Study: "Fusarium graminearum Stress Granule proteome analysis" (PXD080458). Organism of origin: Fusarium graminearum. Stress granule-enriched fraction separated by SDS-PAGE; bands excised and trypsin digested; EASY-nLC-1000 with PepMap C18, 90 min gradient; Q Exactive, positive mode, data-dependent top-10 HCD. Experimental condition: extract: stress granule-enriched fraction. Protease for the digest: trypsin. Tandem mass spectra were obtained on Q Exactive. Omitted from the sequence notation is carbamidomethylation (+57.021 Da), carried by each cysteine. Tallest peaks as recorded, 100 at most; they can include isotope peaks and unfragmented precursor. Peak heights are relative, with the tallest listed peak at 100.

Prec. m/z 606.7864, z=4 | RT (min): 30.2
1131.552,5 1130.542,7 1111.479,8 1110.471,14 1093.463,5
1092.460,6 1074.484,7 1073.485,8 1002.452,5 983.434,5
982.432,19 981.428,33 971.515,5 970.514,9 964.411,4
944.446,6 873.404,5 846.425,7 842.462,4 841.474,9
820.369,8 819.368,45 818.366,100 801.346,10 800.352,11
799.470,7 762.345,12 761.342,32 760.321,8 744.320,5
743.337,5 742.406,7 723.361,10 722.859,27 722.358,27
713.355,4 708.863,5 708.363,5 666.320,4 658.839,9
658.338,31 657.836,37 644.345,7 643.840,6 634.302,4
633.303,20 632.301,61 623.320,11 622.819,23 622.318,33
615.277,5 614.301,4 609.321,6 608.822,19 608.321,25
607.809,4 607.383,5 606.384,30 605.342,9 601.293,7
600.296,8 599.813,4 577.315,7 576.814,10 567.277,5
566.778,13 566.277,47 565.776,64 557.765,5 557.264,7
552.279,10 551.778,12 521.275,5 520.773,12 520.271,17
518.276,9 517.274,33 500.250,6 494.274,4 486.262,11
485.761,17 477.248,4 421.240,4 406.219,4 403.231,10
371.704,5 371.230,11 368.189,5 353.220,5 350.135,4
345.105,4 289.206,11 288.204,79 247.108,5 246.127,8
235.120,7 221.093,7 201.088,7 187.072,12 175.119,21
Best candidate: KLEPHHVECIAEYGEDNDLR (confidence 0.99)
Chemical formula: C103H158N30O36S
Monoisotopic mass: 2423.1176 Da
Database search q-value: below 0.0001
Precursor neutral mass: 2423.116 Da
Order not fixed by the main ion series: K1-E3, P4-H6
Fragment ions:
ion	m/z
y1	175.12
int. GE	187.07
int. AE	201.09
int. YG	221.09
int. PH	235.12
y2	288.20
y2 iso1	289.21
int. DND	345.11
int. EYG	350.14
b3-H2O	353.22
b3	371.23
b6^2+	371.70
y3	403.23
b7^2+	421.24
b8-NH3^2+	477.25
b8^2+	485.76
b8^2+ iso1	486.26
y4-NH3	500.25
y4	517.27
y4 iso1	518.28
b9-NH3^2+	557.26
b9-NH3^2+ iso1	557.77
b9^2+	565.78
b9^2+ iso1	566.28
b9^2+ iso2	566.78
b9^2+ iso3	567.28
y5-NH3	615.28
b10^2+	622.32
b10^2+ iso1	622.82
b10^2+ iso2	623.32
y5	632.30
y5 iso1	633.30
y5 iso2	634.30
b11^2+	657.84
b11^2+ iso1	658.34
b11^2+ iso2	658.84
b12-H2O^2+	713.36
b12^2+	722.36
b12^2+ iso1	722.86
b12^2+ iso2	723.36
b6	742.41
y6-H2O	743.34
y6-NH3	744.32
int. PHHVEC	760.32
y6	761.34
y6 iso1	762.35
y7-H2O	800.35
y7	818.37
y7 iso1	819.37
y7 iso2	820.37
b7	841.47
y8-NH3	964.41
b8	970.51
b8 iso1	971.52
y8	981.43
y8 iso1	982.43
y8 iso2	983.43
b17-H2O^2+	1002.45
y9-H2O	1092.46
y9-H2O iso1	1093.46
y9	1110.47
y9 iso1	1111.48
b9	1130.54
b9 iso1	1131.55